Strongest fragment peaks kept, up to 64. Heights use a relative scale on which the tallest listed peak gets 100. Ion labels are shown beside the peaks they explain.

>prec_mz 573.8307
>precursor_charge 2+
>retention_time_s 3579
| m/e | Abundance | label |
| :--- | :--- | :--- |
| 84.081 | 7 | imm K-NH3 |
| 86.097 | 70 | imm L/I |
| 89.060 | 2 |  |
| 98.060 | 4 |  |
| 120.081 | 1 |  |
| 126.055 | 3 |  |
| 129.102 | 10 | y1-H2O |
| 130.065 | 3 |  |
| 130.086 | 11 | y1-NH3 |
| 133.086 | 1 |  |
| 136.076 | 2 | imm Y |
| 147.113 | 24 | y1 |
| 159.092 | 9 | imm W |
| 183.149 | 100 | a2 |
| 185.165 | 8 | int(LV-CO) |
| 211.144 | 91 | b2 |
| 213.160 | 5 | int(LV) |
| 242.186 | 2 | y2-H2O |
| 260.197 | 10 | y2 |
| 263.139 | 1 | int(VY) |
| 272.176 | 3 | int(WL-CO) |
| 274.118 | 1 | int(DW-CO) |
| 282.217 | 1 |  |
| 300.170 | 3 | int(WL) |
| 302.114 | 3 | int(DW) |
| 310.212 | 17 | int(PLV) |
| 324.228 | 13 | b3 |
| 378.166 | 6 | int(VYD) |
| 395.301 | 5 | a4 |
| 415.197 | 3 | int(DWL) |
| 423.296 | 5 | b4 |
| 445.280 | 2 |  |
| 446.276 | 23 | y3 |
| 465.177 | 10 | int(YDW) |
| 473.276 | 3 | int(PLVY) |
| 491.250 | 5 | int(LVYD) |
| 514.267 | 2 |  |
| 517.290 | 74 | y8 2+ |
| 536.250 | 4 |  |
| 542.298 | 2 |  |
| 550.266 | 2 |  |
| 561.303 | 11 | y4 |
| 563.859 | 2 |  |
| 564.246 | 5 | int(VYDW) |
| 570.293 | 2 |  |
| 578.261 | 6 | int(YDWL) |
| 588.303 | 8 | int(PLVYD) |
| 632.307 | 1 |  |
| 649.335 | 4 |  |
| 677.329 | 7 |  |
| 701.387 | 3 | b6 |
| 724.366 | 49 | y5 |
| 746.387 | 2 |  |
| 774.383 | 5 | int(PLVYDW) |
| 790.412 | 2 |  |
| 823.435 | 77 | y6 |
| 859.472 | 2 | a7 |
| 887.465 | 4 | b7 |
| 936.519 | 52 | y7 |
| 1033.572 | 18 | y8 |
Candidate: LPLVYDWLK (near certain)
Formula: C58H87N11O13; Bonds covered: 8 of 8; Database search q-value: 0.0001; Measured neutral mass: 1145.647 Da

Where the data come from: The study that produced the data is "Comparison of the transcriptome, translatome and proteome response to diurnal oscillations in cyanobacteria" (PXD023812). Sample from Synechocystis sp. PCC 6803 substr. GT-I. Experimental condition: strain: PCC 6803 substrain GT-I; material: cells; medium: BG-11; setting: turbidostat photobioreactor, artificial day-night light regime, 7% CO2. Proteins were subjected to digestion with trypsin. Acquisition: HCD on Q Exactive HF.